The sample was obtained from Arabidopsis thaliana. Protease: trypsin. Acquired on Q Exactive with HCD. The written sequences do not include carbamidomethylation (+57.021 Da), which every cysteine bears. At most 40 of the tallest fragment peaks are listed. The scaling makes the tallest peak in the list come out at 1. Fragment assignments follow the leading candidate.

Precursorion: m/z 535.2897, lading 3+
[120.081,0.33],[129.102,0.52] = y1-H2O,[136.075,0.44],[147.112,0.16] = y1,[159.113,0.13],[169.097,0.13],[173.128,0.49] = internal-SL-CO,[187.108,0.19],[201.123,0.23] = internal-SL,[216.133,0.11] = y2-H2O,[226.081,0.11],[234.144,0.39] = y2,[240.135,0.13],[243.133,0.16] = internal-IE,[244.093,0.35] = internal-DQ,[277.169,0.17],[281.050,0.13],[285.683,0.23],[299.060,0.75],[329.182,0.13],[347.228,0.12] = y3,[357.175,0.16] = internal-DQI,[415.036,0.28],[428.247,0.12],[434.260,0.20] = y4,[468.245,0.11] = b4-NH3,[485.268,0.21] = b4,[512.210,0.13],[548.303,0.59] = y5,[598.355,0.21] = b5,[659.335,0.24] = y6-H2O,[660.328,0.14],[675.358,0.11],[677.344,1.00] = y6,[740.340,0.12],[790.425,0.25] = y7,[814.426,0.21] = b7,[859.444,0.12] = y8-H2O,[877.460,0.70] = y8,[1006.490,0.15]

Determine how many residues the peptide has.
Its length is 14 residues.

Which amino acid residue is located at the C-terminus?
It is lysine (K).

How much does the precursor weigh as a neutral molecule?
Multiplying (m/z − 1.00728) by 3 gives a neutral mass of 1602.847 Da.

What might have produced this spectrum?
LKDQIESLENSLSK
Certainty: firm
Close rivals: n/a

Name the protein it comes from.
MAR-binding filament-like protein 1 (MFP1, Q9LW85), residues 232 to 245 (not unique: other genes encoding it, 2).

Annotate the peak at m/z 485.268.
mz=485.268; ion=b4; description=the first 4 residues (LKDQ), charge 1+

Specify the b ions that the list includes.
b4, b5 and b7.

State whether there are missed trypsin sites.
After K2; 1 in total.